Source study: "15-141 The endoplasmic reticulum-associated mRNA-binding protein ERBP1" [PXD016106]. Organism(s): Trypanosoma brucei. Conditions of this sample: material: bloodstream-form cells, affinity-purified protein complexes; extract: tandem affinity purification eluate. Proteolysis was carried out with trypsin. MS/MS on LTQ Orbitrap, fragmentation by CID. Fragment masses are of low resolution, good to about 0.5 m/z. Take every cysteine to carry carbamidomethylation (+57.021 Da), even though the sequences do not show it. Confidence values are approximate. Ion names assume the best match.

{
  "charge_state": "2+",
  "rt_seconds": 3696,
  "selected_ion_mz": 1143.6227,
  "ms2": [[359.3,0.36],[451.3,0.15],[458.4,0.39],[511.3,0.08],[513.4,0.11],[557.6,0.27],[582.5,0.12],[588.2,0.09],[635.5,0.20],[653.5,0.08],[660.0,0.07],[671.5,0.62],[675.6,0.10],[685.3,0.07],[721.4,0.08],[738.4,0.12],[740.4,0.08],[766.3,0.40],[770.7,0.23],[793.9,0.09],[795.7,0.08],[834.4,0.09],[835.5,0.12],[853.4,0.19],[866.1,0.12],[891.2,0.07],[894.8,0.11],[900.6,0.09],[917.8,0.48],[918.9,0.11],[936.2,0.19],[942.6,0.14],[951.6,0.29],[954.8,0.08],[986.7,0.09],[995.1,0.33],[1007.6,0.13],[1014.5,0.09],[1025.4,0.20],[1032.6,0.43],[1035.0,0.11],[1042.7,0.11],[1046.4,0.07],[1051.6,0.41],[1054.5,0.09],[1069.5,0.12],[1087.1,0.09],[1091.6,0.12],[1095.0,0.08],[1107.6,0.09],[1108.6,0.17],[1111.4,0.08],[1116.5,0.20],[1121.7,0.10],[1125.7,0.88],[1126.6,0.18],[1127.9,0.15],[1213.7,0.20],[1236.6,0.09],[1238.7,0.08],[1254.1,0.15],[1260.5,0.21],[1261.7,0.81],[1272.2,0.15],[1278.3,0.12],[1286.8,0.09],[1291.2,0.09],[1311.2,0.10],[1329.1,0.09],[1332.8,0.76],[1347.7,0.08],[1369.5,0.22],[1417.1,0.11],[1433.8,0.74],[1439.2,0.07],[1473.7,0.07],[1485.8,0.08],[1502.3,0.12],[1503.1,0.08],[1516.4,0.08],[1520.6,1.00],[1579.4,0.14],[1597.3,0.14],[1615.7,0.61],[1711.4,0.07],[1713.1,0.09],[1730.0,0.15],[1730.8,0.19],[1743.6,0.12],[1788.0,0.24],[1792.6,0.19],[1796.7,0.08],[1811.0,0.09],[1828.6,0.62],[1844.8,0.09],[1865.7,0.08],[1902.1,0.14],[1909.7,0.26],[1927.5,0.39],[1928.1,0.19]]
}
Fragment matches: {"359.3": "y3", "458.4": "y4", "557.6": "y5", "671.5": "y6", "770.7": "y7", "917.8": "y8", "1032.6": "y9", "1261.7": "y11", "1332.8": "y12", "1433.8": "y13", "1520.6": "y14", "1730.8": "y16", "866.1": "y16^2", "1788.0": "y17", "894.8": "y17^2", "1844.8": "y18", "1902.1": "y19", "951.6": "y19^2", "995.1": "y20^2", "1051.6": "y21^2", "1087.1": "y22^2", "766.3": "b9", "853.4": "b10", "1025.4": "b12", "1615.7": "b17", "1730.0": "b18", "1928.1": "b20", "900.6": "y8-NH3", "835.5": "b10-H2O", "1007.6": "b12-H2O", "1108.6": "b13-H2O", "1236.6": "b14-H2O", "1811.0": "b19-H2O", "738.4": "a9", "653.5": "b8 or y6-H2O", "918.9": "y8 iso1"}
Candidate: IALSGGGPLSTATQDFVNVVLAR
Match probability: 0.99
Chemical formula: C101H168N28O32 | Monoisotopic mass: 2285.2379 Da | Precursor error: -3.1 ppm | Intensity explained: 55% | Cleavages seen: 18 of 22 | Organism: Trypanosoma brucei | Residues whose order the peaks leave open: P8-L9, T13-Q14, L21-R23